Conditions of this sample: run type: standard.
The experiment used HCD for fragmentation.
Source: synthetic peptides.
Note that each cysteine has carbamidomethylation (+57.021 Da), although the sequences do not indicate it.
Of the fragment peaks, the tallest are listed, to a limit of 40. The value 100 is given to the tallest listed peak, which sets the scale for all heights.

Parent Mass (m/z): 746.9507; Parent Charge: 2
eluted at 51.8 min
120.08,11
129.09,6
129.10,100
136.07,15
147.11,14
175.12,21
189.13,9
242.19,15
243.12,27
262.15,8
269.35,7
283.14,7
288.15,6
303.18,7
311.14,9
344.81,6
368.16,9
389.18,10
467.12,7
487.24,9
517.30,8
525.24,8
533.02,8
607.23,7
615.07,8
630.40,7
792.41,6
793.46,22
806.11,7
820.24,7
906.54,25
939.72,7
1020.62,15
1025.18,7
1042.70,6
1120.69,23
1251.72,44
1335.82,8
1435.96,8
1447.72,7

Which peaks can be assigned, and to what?
175.12 (y1), 517.30 (y5), 630.40 (y6), 793.46 (y7), 906.54 (y8), 1120.69 (y10), 1251.72 (y11), 242.19 (b2), 136.07 (imm Y)

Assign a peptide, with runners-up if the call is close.
IKMTLLYLTGLAR [99%]

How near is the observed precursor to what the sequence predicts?
The mass error is +1.4 ppm, as the calculated m/z is 746.9496.